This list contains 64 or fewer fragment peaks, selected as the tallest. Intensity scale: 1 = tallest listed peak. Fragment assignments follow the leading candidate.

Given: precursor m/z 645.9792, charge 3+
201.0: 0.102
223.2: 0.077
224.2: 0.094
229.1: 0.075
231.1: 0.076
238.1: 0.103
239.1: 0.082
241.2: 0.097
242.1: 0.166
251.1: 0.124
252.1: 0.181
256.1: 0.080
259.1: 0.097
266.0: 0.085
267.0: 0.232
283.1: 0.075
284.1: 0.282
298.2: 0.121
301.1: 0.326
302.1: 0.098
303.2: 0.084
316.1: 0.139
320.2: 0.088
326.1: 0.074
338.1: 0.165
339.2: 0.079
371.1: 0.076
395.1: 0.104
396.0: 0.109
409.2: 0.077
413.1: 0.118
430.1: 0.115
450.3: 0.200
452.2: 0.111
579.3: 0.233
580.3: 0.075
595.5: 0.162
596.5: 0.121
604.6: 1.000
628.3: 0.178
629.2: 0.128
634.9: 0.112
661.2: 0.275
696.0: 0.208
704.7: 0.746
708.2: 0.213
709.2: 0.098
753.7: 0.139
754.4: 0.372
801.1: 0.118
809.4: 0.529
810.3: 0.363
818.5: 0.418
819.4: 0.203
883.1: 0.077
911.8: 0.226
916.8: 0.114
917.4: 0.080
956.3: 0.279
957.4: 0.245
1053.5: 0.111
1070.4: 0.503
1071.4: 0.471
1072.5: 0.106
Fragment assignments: b3-H2O at 283.1; b3-NH3 at 284.1; b3 at 301.1; b4-NH3 at 413.1; b4 at 430.1; y3 at 450.3; y4 at 579.3; y4 isotope at 580.3; y9++ at 604.6; y10++ at 661.2; y11++ at 704.7; y5 at 708.2; y5 isotope at 709.2; y6 at 809.4; y13++ at 818.5; y14++ at 883.1; y15++ at 911.8; y7 at 956.3; y8 at 1070.4
Proposed peptide: NGEEVSLHNFTEEFKR [firm]
Mods: none; Theoretical neutral mass: 1934.9123 Da; Precursor mass error: +1.8 ppm; Intensity explained: 48%; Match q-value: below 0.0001; Protein's organism: Bacillus subtilis; Residues whose order the peaks leave open: F14-R16

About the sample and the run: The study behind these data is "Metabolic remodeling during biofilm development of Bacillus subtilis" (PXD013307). Source species: Bacillus subtilis subsp. subtilis NCIB 3610 = ATCC 6051 = DSM 10. Experimental condition: strain: NCIB 3610; material: pellicle biofilm cells; time: 28 h. Proteolysis was carried out with trypsin. Fragmentation mode: HCD. Fragment masses are of low resolution, good to about 0.5 m/z.